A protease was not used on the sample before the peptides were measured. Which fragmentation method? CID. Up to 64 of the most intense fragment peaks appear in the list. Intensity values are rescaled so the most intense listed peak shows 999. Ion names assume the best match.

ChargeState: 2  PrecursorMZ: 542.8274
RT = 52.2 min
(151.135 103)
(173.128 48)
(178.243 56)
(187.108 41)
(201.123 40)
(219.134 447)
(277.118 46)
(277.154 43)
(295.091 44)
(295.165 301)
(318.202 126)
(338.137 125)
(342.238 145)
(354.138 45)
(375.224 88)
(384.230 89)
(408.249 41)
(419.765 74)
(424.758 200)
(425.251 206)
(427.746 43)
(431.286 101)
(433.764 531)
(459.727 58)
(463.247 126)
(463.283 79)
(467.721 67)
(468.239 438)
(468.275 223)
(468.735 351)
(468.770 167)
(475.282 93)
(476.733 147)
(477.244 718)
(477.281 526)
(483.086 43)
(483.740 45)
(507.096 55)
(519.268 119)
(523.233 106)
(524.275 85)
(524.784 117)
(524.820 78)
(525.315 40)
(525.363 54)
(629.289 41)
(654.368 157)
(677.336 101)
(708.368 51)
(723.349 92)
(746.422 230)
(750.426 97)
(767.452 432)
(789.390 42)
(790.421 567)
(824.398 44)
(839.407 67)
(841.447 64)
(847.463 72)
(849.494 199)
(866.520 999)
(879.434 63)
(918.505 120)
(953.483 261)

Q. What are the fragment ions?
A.
219.13	y2 +SL
318.20	y3 +V
431.29	y4 +L
654.37	b5
767.45	b6 +L
384.23	b6^2+
866.52	b7 +V
433.76	b7^2+
477.28	b8^2+ +S
201.12	y2-H2O
750.43	b6-NH3
375.22	b6-H2O^2+
849.49	b7-NH3
424.76	b7-H2O^2+
425.25	b7-NH3^2+
468.28	b8-H2O^2+
468.77	b8-NH3^2+
187.11	internal VS

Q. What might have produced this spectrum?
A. QRQQLLVSL 99%